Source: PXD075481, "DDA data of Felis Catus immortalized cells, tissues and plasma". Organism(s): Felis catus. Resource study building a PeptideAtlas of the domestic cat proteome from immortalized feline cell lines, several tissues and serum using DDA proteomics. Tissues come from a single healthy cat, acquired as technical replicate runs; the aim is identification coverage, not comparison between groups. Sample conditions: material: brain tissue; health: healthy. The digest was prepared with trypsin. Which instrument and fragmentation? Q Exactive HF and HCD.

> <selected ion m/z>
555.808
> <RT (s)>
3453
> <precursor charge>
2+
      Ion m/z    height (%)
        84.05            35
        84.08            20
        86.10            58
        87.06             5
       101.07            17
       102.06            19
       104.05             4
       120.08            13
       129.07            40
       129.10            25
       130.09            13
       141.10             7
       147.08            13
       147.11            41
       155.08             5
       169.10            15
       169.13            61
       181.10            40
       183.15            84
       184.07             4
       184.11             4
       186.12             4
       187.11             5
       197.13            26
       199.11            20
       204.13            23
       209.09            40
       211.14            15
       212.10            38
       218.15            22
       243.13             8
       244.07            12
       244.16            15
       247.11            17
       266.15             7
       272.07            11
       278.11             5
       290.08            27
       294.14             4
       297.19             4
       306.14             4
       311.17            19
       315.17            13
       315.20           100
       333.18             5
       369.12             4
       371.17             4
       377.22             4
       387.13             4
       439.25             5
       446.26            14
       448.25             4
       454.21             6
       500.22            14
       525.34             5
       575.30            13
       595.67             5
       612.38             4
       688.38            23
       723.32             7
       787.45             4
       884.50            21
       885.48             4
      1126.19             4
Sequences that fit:
#1 EPPVLELEGK | 99%
PTMs: none | Calculated monoisotopic mass: 1109.5968 Da | Explained intensity: 36% | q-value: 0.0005 | Taxon: Felis catus | Precursor neutral mass: 1109.601 Da | Order not fixed by the main ion series: E1-P2
Peaks accounted for: 147.11 is y1, 204.13 is y2, 333.18 is y3, 446.26 is y4, 575.30 is y5, 688.38 is y6, 787.45 is y7, 884.50 is y8, 129.10 is y1-H2O, 130.09 is y1-NH3, 186.12 is y2-H2O, 187.11 is y2-NH3, 315.17 is y3-H2O, 209.09 is b2-H2O, 306.14 is b3-H2O, 102.06 is a1, 199.11 is a2, 84.05 is E-H2O immonium, 84.08 is K-NH3 immonium, 86.10 is L/I immonium